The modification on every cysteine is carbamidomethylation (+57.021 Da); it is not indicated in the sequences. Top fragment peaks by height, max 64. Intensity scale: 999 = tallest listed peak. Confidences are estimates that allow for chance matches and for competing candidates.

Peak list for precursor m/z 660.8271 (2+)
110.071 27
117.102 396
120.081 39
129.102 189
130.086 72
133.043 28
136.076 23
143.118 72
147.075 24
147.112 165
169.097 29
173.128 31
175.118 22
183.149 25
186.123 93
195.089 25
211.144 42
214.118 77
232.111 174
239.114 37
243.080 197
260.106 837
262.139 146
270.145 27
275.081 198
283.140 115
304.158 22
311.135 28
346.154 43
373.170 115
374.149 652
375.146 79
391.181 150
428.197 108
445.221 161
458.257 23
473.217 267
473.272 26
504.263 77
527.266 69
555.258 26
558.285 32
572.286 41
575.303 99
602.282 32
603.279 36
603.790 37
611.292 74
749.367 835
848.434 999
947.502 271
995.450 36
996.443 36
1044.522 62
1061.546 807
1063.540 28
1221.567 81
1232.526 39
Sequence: VCNVVSSAIEDK, 0.99
PTMs: only the fixed ones
Chemical formula: C54H93N15O21S
Calculated mass: 1319.6391 Da
Explained intensity: 80%
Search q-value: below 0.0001
Species: Nezara viridula
Neutral mass: 1319.640 Da
Stretches of unproven order: none
Assigned peaks: {"y1-H2O": 129.102, "y1-NH3": 130.086, "imm C(cam)": 133.043, "y1": 147.112, "NV-CO internal": 186.123, "NV internal": 214.118, "a2": 232.111, "b2": 260.106, "y2": 262.139, "CN internal": 275.081, "a3": 346.154, "y3-H2O": 373.170, "b3": 374.149, "y3": 391.181, "a4": 445.221, "b4": 473.217, "y4": 504.263, "b5-NH3": 555.258, "b5": 572.286, "y5": 575.303, "y11-H2O²⁺": 602.282, "y11²⁺": 611.292, "y7": 749.367, "y8": 848.434, "y9": 947.502, "y10-NH3": 1044.522, "y10": 1061.546, "y11": 1221.567}

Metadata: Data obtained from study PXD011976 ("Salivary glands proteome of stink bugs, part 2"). The origin of the sample is Nezara viridula. enzyme=trypsin. Run on Q Exactive Plus.